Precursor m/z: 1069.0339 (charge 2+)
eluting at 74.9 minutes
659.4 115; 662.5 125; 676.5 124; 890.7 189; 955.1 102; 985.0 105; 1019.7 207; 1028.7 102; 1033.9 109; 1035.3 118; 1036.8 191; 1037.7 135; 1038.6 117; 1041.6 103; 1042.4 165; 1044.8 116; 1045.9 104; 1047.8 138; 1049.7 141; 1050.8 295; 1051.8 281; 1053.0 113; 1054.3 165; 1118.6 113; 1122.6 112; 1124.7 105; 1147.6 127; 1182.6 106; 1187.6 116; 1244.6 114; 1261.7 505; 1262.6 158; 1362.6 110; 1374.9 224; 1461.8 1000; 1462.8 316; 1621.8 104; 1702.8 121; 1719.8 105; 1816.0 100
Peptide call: LDSM(+15.99)NVSLNQEDLNLLFR
Confidence in the match: 0.99
Explained intensity: 53% | Backbone bonds with an ion: 11 of 17 | Protein: Intermembrane lipid transfer protein VPS13C (Vps13c, Q8BX70) | Residues: 1346-1363 | Taxon: Mus musculus | Observed mass: 2136.053 Da | Order taken from the database: L1-D2, S3-V6, N14-L15, F17-R18
Annotation: b6-NH3 (659.4), y5 (662.5), b6 (676.5), y7 (890.7), y16^2 (955.1), y8 (1019.7), b10 (1118.6), y9 (1147.6), y10 (1261.7), y10+i (1262.6), b12 (1362.6), y11 (1374.9), y12 (1461.8), y12+i (1462.8), b15 (1702.8), b16 (1816.0)

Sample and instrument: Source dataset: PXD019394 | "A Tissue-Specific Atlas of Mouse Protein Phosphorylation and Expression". Sample organism: Mus musculus. Conditions of this sample: run type: fraction series; material: brain; extract: whole proteome, in-gel tryptic digest; fraction: 1. Proteolysis was carried out with trypsin. The instrument was LTQ Orbitrap, and the fragmentation method was CID. Fragments were measured at unit resolution, so match them within 0.5 m/z.